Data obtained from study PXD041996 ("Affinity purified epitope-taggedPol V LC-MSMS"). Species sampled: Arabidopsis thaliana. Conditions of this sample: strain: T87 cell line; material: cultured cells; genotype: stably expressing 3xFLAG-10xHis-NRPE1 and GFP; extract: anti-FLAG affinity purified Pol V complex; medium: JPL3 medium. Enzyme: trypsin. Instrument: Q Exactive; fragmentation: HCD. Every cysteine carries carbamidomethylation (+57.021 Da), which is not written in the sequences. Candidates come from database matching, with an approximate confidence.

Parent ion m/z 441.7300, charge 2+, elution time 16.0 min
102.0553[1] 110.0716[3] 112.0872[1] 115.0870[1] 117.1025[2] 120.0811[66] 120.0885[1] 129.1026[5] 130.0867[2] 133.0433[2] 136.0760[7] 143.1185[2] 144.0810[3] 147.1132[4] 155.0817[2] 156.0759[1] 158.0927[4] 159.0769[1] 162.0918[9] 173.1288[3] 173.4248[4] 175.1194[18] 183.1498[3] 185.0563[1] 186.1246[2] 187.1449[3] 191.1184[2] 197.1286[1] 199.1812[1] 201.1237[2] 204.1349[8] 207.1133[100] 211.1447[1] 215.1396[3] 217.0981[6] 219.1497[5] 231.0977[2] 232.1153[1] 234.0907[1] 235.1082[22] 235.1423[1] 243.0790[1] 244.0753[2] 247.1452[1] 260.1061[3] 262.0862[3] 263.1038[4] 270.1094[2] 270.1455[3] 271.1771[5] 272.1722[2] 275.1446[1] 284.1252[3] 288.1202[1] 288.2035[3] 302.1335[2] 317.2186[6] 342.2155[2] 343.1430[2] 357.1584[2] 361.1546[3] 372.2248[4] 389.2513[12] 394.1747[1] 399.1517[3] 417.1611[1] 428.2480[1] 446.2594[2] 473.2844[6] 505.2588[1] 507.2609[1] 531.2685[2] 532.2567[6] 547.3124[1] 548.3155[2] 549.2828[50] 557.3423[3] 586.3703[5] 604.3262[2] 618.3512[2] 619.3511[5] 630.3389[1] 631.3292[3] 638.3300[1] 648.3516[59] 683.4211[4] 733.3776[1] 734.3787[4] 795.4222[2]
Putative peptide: SFVCTLR
Assignment confidence: 99%
Elemental formula: C38H63N11O11S
Explained intensity: 72%
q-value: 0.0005
Precursor neutral mass: 881.445 Da
Order not shown by the fragments: none
Explained peaks: 207.1133 is a2; 120.0811 is Imm-F; 648.3516 is y5; 549.2828 is y4; 235.1082 is b2; 175.1194 is y1; 389.2513 is y3; 532.2567 is y4-NH3; 217.0981 is b2-H2O; 219.1497 is int FV-CO; 271.1771 is y2-NH3; 158.0927 is y1-NH3; 372.2248 is y3-NH3; 288.2035 is y2; 215.1396 is int TL; 260.1061 is int VC; 187.1449 is int TL-CO; 631.3292 is y5-NH3; 361.1546 is int VCT; 262.0862 is int CT; 133.0433 is Imm-C(cam); 244.0753 is int CT-H2O; 531.2685 is y4-H2O; 795.4222 is y6; 343.1430 is int VCT-H2O; 234.0907 is int CT-CO; 197.1286 is int TL-H2O; 247.1452 is int FV; 112.0872 is Imm-R-NH3; 630.3389 is y5-H2O; 275.1446 is y4++